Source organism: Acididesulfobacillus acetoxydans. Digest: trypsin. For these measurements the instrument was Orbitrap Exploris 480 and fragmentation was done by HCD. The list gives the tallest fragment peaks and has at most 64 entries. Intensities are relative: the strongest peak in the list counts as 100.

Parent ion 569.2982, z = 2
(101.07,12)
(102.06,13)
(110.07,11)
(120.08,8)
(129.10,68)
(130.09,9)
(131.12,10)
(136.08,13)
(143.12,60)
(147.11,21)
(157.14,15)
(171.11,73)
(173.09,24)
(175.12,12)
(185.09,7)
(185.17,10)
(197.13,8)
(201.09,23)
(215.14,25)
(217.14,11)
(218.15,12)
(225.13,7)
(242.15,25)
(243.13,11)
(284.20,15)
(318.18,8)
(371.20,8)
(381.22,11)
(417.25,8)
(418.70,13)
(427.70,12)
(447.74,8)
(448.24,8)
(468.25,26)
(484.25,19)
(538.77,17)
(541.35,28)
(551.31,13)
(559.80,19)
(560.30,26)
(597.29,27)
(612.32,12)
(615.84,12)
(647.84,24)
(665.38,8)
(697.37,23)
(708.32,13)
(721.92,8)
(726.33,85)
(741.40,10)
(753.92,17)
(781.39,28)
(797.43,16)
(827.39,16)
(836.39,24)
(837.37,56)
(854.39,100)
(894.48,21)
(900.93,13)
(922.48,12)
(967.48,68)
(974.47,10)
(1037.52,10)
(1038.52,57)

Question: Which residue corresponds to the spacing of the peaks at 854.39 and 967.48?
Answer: Gap of 113.09 observed, consistent with residue mass 113.08 for leucine or isoleucine (L/I).

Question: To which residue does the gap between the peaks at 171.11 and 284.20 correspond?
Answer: The interval measures 113.09 and matches leucine or isoleucine (L/I), residue mass 113.08.

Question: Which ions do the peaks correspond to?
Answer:
101.07 → immonium Q
102.06 → immonium E
129.10 → y(1)-18
130.09 → y(1)-17
136.08 → immonium Y
143.12 → a(2)
147.11 → y(1)
171.11 → b(2)
218.15 → y(2)
242.15 → int IQ
284.20 → b(3)
381.22 → y(3)
418.70 → y(7)-18^2
427.70 → y(7)^2
468.25 → y(4)
484.25 → y(8)^2
560.30 → p-18^2
597.29 → y(5)
708.32 → y(6)-18
726.33 → y(6)
836.39 → y(7)-18
837.37 → y(7)-17
854.39 → y(7)
967.48 → y(8)
974.47 → b(9)-17
1038.52 → y(9)

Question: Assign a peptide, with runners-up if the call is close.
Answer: VAIQEESYAK (prob. 0.99)

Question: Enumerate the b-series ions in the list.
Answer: b2 and b3.

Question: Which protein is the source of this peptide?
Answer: ABC transporter, solute-binding protein (DEACI_0476, A0A8S0Y4U6), residues 386 to 395.

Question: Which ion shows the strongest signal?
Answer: Peak m/z 854.39 -> y(7): the last 7 residues (QEESYAK), charge 1+.